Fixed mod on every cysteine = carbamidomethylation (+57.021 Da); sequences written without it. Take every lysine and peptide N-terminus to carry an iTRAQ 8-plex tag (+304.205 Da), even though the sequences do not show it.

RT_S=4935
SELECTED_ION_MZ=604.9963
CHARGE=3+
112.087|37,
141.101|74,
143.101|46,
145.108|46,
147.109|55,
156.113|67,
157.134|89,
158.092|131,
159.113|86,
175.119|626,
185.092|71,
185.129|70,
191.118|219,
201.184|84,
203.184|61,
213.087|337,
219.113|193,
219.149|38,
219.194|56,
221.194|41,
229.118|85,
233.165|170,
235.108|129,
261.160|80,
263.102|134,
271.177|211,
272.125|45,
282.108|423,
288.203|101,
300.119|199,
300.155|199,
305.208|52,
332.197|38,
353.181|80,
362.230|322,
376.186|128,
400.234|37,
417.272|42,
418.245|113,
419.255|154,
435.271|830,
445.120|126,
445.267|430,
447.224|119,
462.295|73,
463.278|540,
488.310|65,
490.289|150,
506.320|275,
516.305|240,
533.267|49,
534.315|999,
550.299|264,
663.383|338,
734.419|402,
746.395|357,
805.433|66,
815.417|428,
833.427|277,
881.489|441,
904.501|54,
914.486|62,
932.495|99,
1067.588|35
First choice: GTAPDSVFALDFLR
Reliability: 0.99
Mods: only the fixed ones
Chemical formula: C76[13C]7H129N20[15N]O24
Error: -3.0 ppm
Intensity explained: 88%
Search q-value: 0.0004
Labelled peaks:
| m/z | ion |
|---|---|
| 112.087 | Imm-R-NH3 |
| 157.134 | int AL-CO |
| 158.092 | y_1-NH3 |
| 175.119 | y_1 |
| 185.092 | int PD-CO |
| 185.129 | int AL |
| 191.118 | int FA-CO |
| 213.087 | int PD |
| 219.113 | int FA |
| 229.118 | int LD |
| 233.165 | int FL-CO |
| 235.108 | int DF-CO |
| 261.160 | int FL |
| 263.102 | int DF |
| 271.177 | y_2-NH3 |
| 282.108 | int PDS-H2O |
| 288.203 | y_2 |
| 300.119 | int PDS |
| 300.155 | int ALD |
| 305.208 | cleaved tag |
| 332.197 | y_5^2+ |
| 362.230 | b_1 |
| 376.186 | int LDF |
| 418.245 | y_3-NH3 |
| 435.271 | y_3 |
| 445.267 | b_2-H2O |
| 447.224 | int FALD |
| 463.278 | b_2 |
| 506.320 | a_3 |
| 516.305 | b_3-H2O |
| 533.267 | y_4-NH3 |
| 534.315 | b_3 |
| 550.299 | y_4 |
| 663.383 | y_5 |
| 734.419 | y_6 |
| 746.395 | b_5 |
| 805.433 | a_6 |
| 815.417 | b_6-H2O |
| 833.427 | b_6 |
| 881.489 | y_7 |
| 904.501 | a_7 |
| 914.486 | b_7-H2O |
| 932.495 | b_7 |
| 1067.588 | y_9 |

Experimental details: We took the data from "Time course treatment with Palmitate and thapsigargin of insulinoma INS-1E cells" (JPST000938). Taxonomy: Rattus rattus. Sample details: material: INS-1E insulinoma cells; strain: INS-1E. The digest was prepared with trypsin. Setup: LTQ Orbitrap Velos, HCD.